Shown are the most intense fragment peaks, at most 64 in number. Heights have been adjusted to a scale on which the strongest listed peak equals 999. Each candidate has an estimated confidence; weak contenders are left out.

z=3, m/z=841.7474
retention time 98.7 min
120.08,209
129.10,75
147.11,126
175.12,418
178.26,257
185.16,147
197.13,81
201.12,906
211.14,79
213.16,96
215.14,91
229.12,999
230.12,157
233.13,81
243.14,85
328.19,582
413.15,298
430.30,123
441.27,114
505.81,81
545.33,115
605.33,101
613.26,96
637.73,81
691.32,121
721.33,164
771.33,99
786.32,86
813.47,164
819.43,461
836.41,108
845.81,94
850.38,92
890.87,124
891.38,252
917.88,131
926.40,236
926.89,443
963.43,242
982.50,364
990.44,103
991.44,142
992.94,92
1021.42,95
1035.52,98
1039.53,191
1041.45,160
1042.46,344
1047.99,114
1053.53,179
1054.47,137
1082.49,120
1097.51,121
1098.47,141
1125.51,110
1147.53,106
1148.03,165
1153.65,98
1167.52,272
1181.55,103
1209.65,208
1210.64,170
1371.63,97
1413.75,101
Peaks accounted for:
147.11,y1
430.30,y4
545.33,y5
1039.53,y9
1209.65,y11
605.33,y11++
1413.75,y13
691.32,b6
963.43,b9
1167.52,b11
1371.63,b13
129.10,y1-H2O
120.08,imm. F
Top hit: DRNFSATGNFGFGIDEHIDLGIK
Est. probability: 90%
Formula: C112H167N31O36
Calculated monoisotopic mass: 2522.2190 Da
Error: +0.5 ppm
Intensity explained: 16%
Stretches of unproven order: D1-A6, T7-N9, D15-I18, L20-I22

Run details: Sample details: organism: Saccharomyces cerevisiae. The digestion used trypsin. Precursors were fragmented using HCD.